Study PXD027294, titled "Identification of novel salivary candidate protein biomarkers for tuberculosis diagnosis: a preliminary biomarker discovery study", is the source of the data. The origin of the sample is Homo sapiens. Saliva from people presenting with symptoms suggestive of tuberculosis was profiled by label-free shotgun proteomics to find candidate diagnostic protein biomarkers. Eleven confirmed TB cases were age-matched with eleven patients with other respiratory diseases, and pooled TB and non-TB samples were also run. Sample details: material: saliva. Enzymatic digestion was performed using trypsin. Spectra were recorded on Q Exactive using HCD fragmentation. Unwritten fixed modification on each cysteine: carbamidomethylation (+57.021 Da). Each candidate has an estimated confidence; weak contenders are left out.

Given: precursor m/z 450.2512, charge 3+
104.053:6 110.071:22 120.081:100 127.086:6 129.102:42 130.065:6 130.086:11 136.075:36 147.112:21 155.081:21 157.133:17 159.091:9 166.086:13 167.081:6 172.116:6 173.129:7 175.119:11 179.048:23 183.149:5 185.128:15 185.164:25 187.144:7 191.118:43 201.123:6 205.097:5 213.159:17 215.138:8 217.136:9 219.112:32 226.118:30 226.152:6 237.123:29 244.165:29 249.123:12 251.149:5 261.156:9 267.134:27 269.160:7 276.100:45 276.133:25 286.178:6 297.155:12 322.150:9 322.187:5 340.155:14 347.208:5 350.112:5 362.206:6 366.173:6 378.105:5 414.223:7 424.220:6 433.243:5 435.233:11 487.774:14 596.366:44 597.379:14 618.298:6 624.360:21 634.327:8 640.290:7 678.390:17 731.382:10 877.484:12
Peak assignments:
- 147.112: y1 +K
- 244.165: y2 +P
- 678.390: y6
- 877.484: y9 +GAA
- 487.774: y10++ +P
- 219.112: b2 +AF
- 276.133: b3 +G
- 129.102: y1-H2O
- 130.086: y1-NH3
- 226.152: y2-H2O
- 191.118: a2
- 226.118: int(PGA)
- 297.155: int(PGAA)
- 322.150: int(PSH)
- 435.233: int(PSHL)
- 110.071: immonium H
- 120.081: immonium F
Shortlist:
#1 AFGVPGAAPSHLPK (99%)
PTMs: none
Calculated mass: 1347.7299 Da
Cleavages seen: 7 of 13
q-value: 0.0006
Protein match: Retroviral-like aspartic protease 1 (ASPRV1, Q53RT3)
Location: 171-184
Protein's organism: Homo sapiens
Observed mass: 1347.732 Da